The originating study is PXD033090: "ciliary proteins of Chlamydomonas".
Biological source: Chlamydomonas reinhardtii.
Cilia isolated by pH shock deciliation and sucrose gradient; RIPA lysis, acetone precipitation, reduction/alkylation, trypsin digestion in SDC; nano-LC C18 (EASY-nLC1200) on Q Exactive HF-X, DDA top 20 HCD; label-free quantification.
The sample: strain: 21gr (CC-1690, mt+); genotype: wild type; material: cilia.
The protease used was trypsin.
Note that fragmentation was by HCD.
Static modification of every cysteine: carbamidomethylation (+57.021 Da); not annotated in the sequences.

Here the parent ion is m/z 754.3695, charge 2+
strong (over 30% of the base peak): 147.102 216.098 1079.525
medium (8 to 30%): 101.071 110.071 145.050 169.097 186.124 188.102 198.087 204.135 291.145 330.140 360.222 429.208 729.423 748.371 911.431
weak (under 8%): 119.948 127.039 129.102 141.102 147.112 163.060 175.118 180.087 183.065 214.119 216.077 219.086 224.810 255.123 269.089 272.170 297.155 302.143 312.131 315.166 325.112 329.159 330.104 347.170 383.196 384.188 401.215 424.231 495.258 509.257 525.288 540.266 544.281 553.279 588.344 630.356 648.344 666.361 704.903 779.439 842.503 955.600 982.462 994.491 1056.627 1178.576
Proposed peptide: NTNVPAYGFGSQPR
Confidence: 0.99
Precursor error: +1.9 ppm | Share of listed intensity explained: 56% | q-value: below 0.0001 | Order not shown by the fragments: N1-T2, G8-F9, G10-Q12
Annotation: 175.118: y1 | 272.170: y2 | 544.281: y5 | 748.371: y7 | 911.431: y8 | 982.462: y9 | 1079.525: y10 | 540.266: y10++ | 1178.576: y11 | 216.098: b2 | 330.140: b3 | 429.208: b4 | 198.087: b2-H2O | 312.131: b3-H2O | 188.102: a2 | 302.143: a3 | 401.215: a4 | 141.102: PA-CO internal | 169.097: PA internal | 186.124: NV-CO internal | 214.119: NV internal | 297.155: TNV-H2O internal | 315.166: TNV internal | 101.071: imm. Q